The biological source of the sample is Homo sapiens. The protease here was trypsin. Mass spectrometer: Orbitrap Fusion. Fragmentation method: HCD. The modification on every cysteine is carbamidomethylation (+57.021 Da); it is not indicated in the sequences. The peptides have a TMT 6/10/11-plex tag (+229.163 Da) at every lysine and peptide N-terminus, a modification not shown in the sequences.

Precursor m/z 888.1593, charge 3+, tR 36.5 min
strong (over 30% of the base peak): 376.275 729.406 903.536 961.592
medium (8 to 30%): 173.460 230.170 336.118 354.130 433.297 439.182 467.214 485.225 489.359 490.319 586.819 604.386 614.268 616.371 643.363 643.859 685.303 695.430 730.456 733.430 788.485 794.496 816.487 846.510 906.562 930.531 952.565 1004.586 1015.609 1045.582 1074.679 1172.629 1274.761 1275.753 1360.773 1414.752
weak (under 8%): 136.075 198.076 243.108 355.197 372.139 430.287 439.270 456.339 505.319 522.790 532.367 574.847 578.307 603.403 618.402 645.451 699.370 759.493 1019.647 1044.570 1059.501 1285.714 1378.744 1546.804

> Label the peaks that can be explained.
376.275 = y1; 489.359 = y2; 604.386 = y3; 733.430 = y4; 846.510 = y5; 903.536 = y6; 1004.586 = y7; 456.339 = b2; 616.371 = b3; 816.487 = b5; 930.531 = b6; 1044.570 = b7; 1172.629 = b8; 1285.714 = b9; 1414.752 = b10; 788.485 = a5; 230.170 = whole tag; 1045.582 = b7 13C

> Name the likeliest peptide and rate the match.
ILCLSNNQIEMITGLEDLK
Estimated probability: 99%

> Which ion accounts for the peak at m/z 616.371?
m/z 616.371 corresponds to b3, i.e. the first 3 residues (ILC), charge 1+.

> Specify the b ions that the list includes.
b2, b3, b5, b6, b7, b8, b9 and b10.

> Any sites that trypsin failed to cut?
Count: 0.

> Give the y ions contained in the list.
y1, y2, y3, y4, y5, y6 and y7.